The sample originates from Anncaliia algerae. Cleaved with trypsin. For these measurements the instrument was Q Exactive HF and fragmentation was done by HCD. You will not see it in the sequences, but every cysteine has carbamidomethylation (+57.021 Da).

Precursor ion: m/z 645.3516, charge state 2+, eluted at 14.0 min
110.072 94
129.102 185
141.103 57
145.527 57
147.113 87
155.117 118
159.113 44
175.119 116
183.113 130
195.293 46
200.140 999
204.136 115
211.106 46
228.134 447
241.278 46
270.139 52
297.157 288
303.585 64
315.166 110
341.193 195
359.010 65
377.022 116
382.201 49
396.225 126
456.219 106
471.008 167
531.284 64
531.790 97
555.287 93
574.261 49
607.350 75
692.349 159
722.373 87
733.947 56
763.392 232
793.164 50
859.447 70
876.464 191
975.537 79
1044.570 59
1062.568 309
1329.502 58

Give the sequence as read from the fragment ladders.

Precursor record: m/z 645.3516 | charge 2+ | neutral mass 1288.689 Da.

y ions: C-terminus first, starting mass water plus a proton (19.018):
y1 147.113: +128.095 = K
y2 204.136: +57.023 = G
y3 341.193: +137.057 = H
y4 456.219: +115.026 = D
y5 555.287: +99.068 = V
y6 692.349: +137.062 = H
y7 763.392: +71.043 = A
y8 876.464: +113.072 = L/I
y9 975.537: +99.073 = V
y10 1062.568: +87.031 = S
Whole peptide (MH+) minus the last y ion: 227.13 = a gap, perhaps A + R, or L/I + N, or Q + V

With a proton (1.007) as the starting point, the b ladder from the N-terminus reads:
b2 228.134: +227.127 = a gap, perhaps A + R, or L/I + N, or Q + V
b3 315.166: +87.032 = S

Partial sequence: (227.127 Da)SVLAHVDHGK. I and L are not distinguished.

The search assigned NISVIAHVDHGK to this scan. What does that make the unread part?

NI accounts for the 227.127 gap (calc. 227.127).
Total: 1288.689 Da calculated, 1288.689 Da from the precursor.

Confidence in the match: 99%
Peak assignments: 147.113 [y1], 204.136 [y2], 341.193 [y3], 456.219 [y4], 555.287 [y5], 692.349 [y6], 763.392 [y7], 382.201 [y7²⁺], 876.464 [y8], 975.537 [y9], 1062.568 [y10], 531.790 [y10²⁺], 228.134 [b2], 315.166 [b3], 129.102 [y1-H2O], 859.447 [y8-NH3], 1044.570 [y10-H2O], 211.106 [b2-NH3], 297.157 [b3-H2O], 396.225 [b4-H2O], 200.140 [a2], 110.072 [imm(H)]